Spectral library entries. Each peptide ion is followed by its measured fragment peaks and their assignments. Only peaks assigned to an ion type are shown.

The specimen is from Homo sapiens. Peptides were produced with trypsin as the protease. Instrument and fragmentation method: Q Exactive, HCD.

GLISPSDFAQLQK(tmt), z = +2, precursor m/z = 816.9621
120.08 (243) = F immonium, 143.12 (260) = a(2), 157.10 (178) = internal SP-CO, 167.08 (55) = internal SP-H2O
171.11 (241) = b(2), 173.13 (25) = internal IS-CO, 183.11 (28) = internal IS-H2O, 185.09 (252) = internal SP
201.12 (265) = internal IS, 219.11 (28) = internal FA, 230.17 (896) = cleaved tag, 235.11 (50) = internal DF-CO
263.10 (73) = internal DF, 266.19 (27) = b(3)-H2O, 282.11 (173) = internal PSD-H2O, 284.20 (182) = b(3)
300.12 (523) = internal PSD, 314.21 (27) = internal LIS, 334.14 (75) = internal DFA, 347.17 (61) = internal FAQ
350.13 (90) = internal SDF, 353.22 (69) = b(4)-H2O, 371.23 (90) = b(4), 376.28 (962) = y(1)
387.15 (155) = internal SPSD, 421.17 (52) = internal SDFA, 447.19 (149) = internal PSDF, 486.32 (68) = y(2)-H2O
487.31 (221) = y(2)-NH3, 504.33 (999) = y(2), 518.23 (94) = internal PSDFA, 617.42 (851) = y(3)
631.85 (58) = y(9)^2, 646.28 (112) = internal PSDFAQ, 727.46 (78) = y(4)-H2O, 728.45 (190) = y(4)-NH3
745.48 (501) = y(4), 799.40 (26) = b(8)-H2O, 799.48 (72) = y(5)-NH3, 963.58 (303) = y(6)
1078.61 (191) = y(7), 1165.64 (173) = y(8), 1245.68 (52) = y(9)-NH3, 1262.69 (515) = y(9)
1349.73 (131) = y(10)
Confidence in the match: 0.99

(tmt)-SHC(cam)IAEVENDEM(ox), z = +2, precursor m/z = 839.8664
133.04 (46) = C(cam) immonium, 166.05 (468) = y(1), 201.09 (64) = internal AE, 201.12 (68) = internal EV-CO
229.12 (52) = internal EV, 230.08 (77) = internal ND, 230.17 (264) = cleaved tag, 245.08 (58) = internal DE
277.09 (367) = y(2)-H2O, 295.09 (63) = y(2), 317.20 (163) = b(1), 341.11 (75) = internal END-H2O
359.12 (150) = internal END, 392.11 (46) = y(3)-H2O, 426.27 (58) = a(2), 436.25 (59) = b(2)-H2O
454.26 (302) = b(2), 464.23 (999) = b(6)^2, 513.76 (87) = b(7)^2, 578.28 (62) = b(8)^2
586.29 (216) = a(3), 614.29 (641) = b(3), 699.38 (218) = a(4), 727.38 (638) = b(4)
798.41 (474) = b(5), 899.46 (172) = a(6), 927.45 (792) = b(6), 998.52 (84) = a(7)
1026.52 (234) = b(7), 1155.56 (169) = b(8)
Confidence in the match: 0.99

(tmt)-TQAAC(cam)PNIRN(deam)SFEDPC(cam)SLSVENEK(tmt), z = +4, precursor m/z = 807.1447
120.08 (30) = F immonium, 133.04 (52) = C(cam) immonium, 173.13 (24) = internal SL-CO, 201.12 (46) = internal SL
229.12 (15) = internal VE, 230.10 (34) = internal C(cam)P-CO, 230.17 (314) = cleaved tag, 244.09 (11) = internal EN
258.09 (30) = internal C(cam)P, 301.18 (16) = y(3)-H2O^2, 327.11 (41) = internal PC(cam)S-H2O, 331.22 (39) = b(1)
345.12 (17) = internal PC(cam)S, 376.28 (287) = y(1), 431.28 (12) = a(2), 459.28 (51) = b(2)
487.31 (37) = y(2)-H2O, 505.32 (106) = y(2), 530.31 (81) = b(3), 601.35 (129) = b(4)
619.36 (222) = y(3), 678.85 (46) = b(10)^2, 722.36 (36) = b(11)^2, 730.39 (65) = y(4)-H2O
731.37 (65) = y(4)-NH3, 748.40 (309) = y(4), 761.38 (94) = b(5), 795.90 (51) = b(12)^2
847.47 (106) = y(5), 860.41 (146) = b(13)^2, 908.93 (77) = b(14)-H2O^2, 916.49 (11) = y(6)-H2O
917.93 (999) = b(14)^2, 934.51 (127) = y(6), 957.45 (14) = b(15)-H2O^2, 966.46 (11) = b(15)^2
972.48 (11) = b(7), 1046.47 (42) = b(16)^2, 1047.59 (13) = y(7), 1080.99 (56) = b(17)-H2O^2
1134.62 (12) = y(8), 1181.04 (58) = b(19)-H2O^2
Confidence in the match: 0.95